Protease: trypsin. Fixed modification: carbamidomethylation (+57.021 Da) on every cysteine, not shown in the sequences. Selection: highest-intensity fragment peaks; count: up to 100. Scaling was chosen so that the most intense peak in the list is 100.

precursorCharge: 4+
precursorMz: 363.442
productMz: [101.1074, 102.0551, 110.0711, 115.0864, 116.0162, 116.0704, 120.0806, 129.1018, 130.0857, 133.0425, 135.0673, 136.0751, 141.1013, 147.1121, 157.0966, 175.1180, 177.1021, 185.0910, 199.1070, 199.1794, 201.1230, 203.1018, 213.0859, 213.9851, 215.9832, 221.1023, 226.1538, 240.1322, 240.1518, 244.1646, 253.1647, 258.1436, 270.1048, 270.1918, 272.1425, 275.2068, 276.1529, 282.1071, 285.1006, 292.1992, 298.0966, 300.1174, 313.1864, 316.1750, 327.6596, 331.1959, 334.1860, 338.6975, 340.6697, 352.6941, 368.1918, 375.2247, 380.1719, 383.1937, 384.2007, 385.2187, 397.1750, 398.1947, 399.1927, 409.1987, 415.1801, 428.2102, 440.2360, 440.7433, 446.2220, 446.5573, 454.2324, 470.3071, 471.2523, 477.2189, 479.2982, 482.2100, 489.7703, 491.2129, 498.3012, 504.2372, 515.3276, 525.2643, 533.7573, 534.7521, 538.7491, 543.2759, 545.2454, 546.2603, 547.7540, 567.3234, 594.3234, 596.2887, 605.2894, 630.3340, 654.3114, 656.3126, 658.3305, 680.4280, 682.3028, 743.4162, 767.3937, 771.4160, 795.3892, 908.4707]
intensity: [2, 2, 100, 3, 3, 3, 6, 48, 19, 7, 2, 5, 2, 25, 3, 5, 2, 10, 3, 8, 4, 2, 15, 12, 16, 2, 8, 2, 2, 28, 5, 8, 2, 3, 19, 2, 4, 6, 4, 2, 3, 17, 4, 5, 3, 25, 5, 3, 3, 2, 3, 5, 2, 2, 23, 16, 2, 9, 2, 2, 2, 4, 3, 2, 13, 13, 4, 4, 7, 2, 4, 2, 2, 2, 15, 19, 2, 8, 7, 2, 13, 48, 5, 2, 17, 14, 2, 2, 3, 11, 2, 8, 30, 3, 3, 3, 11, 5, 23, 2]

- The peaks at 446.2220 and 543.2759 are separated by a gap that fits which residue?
  They sit 97.0539 apart, and that matches proline (P) (residue mass 97.0528).

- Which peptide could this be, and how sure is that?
  LLRDLCHPDSPK
Certainty: very high, 98%
Next best: nothing close

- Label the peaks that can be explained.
  110.0711 = imm H | 129.1018 = y1-H2O | 543.2759 = y5 | 244.1646 = y2 | 331.1959 = y3 | 147.1121 = y1 | 272.1425 = y5^2 | 130.0857 = y1-NH3 | 300.1174 = int(PDS) | 385.2187 = int(LRD) | 498.3012 = b4 | 446.5573 = y11^3 | 446.2220 = y4 | 226.1538 = y2-H2O | 525.2643 = y5-H2O | 199.1794 = a2 | 133.0425 = imm C(cam) | 282.1071 = int(PDS-H2O) | 545.2454 = int(RDLC) | 771.4160 = b6 | 470.3071 = a4 | 428.2102 = y4-H2O | 313.1864 = y3-H2O | 743.4162 = a6 | 157.0966 = y3-H2O^2 | 340.6697 = y6^2 | 908.4707 = b7 | 101.1074 = imm K

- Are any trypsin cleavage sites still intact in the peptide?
  Uncut after R3; total 1.

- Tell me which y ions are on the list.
  y1, y2, y3, y4, y5, y6 and y11.